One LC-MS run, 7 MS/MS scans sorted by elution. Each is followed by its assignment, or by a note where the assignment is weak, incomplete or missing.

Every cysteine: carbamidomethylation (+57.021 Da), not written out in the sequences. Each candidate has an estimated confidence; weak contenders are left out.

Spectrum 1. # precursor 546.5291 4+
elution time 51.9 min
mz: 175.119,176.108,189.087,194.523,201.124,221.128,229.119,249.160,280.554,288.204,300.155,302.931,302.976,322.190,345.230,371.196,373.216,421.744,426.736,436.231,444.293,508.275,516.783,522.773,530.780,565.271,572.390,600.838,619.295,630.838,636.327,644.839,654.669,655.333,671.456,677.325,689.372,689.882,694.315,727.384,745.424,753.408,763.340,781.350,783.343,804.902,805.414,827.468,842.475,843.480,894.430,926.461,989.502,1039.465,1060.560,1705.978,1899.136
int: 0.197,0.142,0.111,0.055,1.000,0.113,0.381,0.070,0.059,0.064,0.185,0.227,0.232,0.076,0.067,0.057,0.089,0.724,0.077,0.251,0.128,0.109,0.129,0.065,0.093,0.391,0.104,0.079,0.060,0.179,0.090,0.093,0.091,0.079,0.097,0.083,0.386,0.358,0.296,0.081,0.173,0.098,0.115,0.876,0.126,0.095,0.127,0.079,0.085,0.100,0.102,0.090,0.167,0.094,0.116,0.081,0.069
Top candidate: DLAAAREKNGVYISEENFR selected as M+1 [99%]
Share of listed intensity explained: 44% | Bond coverage: 11 of 18 | Residues whose order the peaks leave open: D1-L2, A5-E7, K8-Y12
Fragment ions:
* 175.12 = y1+
* 201.12 = a2+
* 229.12 = b2+
* 300.16 = b3+
* 322.19 = y2+
* 371.20 = b4+
* 436.23 = y3+
* 565.27 = y4+
* 636.33 = b12-NH3++
* 644.84 = b12++
* 694.32 = y5+
* 727.38 = b7+
* 763.34 = y6-H2O+
* 781.35 = y6+
* 894.43 = y7+
* 1039.47 = y8-H2O+

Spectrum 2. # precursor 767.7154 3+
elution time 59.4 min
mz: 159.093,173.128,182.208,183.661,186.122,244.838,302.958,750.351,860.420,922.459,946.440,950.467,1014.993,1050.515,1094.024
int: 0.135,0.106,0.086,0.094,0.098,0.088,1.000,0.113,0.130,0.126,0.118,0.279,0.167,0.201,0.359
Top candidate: ISAEGGEQVERVVEGPAQAMSR selected as M+1 [60%]
Fragment ions:
* 173.13 = a2+
* 946.44 = y9+
* 950.47 = y18++
* 1014.99 = y19++
* 1050.52 = y20++
* 1094.02 = y21++

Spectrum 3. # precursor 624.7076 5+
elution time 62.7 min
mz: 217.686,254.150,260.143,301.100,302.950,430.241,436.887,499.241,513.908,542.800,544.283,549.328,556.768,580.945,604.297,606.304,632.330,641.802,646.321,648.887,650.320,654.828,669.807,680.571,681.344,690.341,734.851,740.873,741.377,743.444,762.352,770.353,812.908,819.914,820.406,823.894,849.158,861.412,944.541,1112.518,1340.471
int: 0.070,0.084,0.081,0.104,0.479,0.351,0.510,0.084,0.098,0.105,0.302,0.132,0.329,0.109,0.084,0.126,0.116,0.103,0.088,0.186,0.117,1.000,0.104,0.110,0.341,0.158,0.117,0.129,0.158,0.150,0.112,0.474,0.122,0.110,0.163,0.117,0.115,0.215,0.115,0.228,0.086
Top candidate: CSNSKKVWYEWAVTAPVCSAIHNPTGR selected as M+1 [90%]
Share of listed intensity explained: 62% | Bond coverage: 11 of 26 | Residues whose order the peaks leave open: C1-E10, C18-I21, P24-R27
Fragment ions:
* 430.24 = y4+
* 436.89 = y12+++
* 513.91 = b12+++
* 544.28 = y5+
* 556.77 = y10++
* 604.30 = b15+++
* 606.30 = y11++
* 641.80 = b10++
* 646.32 = y12-NH3++
* 654.83 = y12++
* 681.34 = y6+
* 690.34 = y13++
* 734.85 = b11++
* 740.87 = y14++
* 741.38 = y14++ isotope
* 770.35 = b12++
* 861.41 = b14-H2O++
* 1112.52 = y10+

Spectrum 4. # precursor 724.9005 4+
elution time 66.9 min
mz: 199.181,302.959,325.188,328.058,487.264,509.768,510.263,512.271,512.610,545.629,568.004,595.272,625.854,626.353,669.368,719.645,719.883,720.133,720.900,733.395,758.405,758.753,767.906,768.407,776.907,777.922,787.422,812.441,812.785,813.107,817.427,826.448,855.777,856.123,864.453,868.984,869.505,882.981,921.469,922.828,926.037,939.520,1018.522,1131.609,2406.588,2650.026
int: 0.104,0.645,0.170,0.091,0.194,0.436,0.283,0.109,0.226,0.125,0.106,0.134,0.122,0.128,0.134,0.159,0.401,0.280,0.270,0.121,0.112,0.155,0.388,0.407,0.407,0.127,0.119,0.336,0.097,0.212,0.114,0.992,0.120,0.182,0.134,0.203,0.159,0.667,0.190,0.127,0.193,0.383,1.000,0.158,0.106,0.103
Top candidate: IGRNDRLNPTLSQSVILPGGLVSMETK selected as M+1 [90%]
Share of listed intensity explained: 58% | Bond coverage: 11 of 26 | Residues whose order the peaks leave open: I1-N8, P9-L11, G20-V22, S23-K27
Fragment ions:
* 325.19 = internal-LNP
* 509.77 = y10++
* 510.26 = b9-NH3++
* 595.27 = y5+
* 625.85 = b11++
* 626.35 = b11++ isotope
* 669.37 = b12++
* 720.13 = precursor-H2O++++
* 733.40 = b13++
* 767.91 = b14-H2O++
* 768.41 = b14-NH3++
* 776.91 = b14++
* 817.43 = b15-H2O++
* 826.45 = b15++
* 864.45 = y8+
* 882.98 = b16++
* 921.47 = y9+
* 939.52 = b8+
* 1018.52 = y10+
* 1131.61 = y11+

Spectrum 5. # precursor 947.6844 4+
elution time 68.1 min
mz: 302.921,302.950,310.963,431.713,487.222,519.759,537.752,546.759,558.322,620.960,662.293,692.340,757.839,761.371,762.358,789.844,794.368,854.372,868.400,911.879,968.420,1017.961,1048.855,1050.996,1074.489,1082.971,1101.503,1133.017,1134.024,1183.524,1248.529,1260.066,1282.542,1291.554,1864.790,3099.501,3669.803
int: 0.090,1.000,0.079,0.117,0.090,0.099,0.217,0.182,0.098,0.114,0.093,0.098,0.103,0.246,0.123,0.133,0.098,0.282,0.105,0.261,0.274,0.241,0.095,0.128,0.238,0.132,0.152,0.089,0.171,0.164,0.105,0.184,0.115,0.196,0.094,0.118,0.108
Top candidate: HHNSSVVTETISETTEVLDEPFEDSDSERPM[Oxidation]PR selected as M+1 [70%] / HHNSSVVTETISETTEVLDEP[Oxidation]FEDSDSERPMPR selected as M+1 [20%]
The peaks do not settle the modification site.
Fragment ions for the leading candidate:
* 431.71 = b8++
* 487.22 = b9-H2O++
* 537.75 = b10-H2O++
* 546.76 = b10++
* 662.29 = b6+
* 761.37 = b7+
* 789.84 = y13++
* 854.37 = y14++
* 868.40 = b16-NH3++
* 911.88 = y15++
* 968.42 = y16++
* 1017.96 = y17++
* 1074.49 = b10-H2O+
* 1133.02 = y19++
* 1183.52 = y20++
* 1282.54 = y22-H2O++
* 1291.55 = y22++

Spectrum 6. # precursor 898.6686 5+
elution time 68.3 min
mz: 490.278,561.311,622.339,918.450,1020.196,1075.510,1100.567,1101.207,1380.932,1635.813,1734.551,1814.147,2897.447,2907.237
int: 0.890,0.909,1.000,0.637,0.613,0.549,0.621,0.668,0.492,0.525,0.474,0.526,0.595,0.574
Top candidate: ISTDKETNEGVLSVVKPLNYEENRQVNLEIGVNNEAPFAR selected as M+3 [50%]
Fragment ions:
* 490.28 = y4+
* 561.31 = y5+
* 918.45 = y8+
* 1075.51 = b10+
* 1100.57 = b29+++
* 2897.45 = y25-NH3+

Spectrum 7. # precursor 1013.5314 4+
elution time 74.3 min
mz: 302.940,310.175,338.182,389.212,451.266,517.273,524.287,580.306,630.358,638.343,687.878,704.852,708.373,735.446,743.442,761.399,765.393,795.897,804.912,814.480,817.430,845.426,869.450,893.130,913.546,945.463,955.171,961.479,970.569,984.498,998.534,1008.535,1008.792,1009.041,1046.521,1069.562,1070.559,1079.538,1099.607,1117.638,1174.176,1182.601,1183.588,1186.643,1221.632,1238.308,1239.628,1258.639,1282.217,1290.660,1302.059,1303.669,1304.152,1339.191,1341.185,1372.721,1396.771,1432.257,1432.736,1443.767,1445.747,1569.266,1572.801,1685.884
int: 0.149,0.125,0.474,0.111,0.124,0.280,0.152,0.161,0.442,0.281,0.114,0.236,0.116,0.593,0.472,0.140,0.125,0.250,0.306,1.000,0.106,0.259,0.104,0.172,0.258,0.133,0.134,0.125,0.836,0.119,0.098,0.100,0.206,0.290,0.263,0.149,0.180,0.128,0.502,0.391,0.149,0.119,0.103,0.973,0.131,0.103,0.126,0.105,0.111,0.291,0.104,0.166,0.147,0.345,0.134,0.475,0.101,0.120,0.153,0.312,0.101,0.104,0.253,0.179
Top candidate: SHILEQHPHTLDLSPSEKSNILEAWSEGVALLQDVR selected as M+2 [75%] / SHILEQHPHTLDLSPSEKSN[Deamidated]ILEAWSEGVALLQDVR selected as M+1 [10%]
Either deamidation, or the instrument picked a heavier isotope.
Fragment ions for the leading candidate:
* 338.18 = b3+
* 389.21 = y3+
* 451.27 = b4+
* 517.27 = y4+
* 580.31 = b5+
* 630.36 = y5+
* 704.85 = b12++
* 708.37 = b6+
* 743.44 = y6+
* 761.40 = b13++
* 795.90 = b14-H2O++
* 804.91 = b14++
* 814.48 = y7+
* 817.43 = a7+
* 845.43 = b7+
* 869.45 = b23+++
* 893.13 = b24+++
* 913.55 = y8+
* 961.48 = b17++
* 970.57 = y9+
* 1079.54 = b9+
* 1099.61 = y10+
* 1182.60 = b21++
* 1186.64 = y11+
* 1303.67 = b23++
* 1339.19 = b24++
* 1372.72 = y12+
* 1443.77 = y13+
* 1572.80 = y14+
* 1685.88 = y15+

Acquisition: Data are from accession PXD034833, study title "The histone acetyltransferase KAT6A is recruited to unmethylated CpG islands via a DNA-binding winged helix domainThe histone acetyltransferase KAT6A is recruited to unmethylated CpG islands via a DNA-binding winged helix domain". This sample is of Homo sapiens origin. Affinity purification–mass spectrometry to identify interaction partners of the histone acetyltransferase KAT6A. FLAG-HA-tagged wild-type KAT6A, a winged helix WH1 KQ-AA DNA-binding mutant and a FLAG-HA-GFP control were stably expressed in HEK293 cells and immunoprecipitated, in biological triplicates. Conditions of this sample: strain: HEK293; material: cells; extract: FLAG immunoprecipitation. The proteins were cleaved with trypsin. Instrument and fragmentation method: Q Exactive HF, HCD.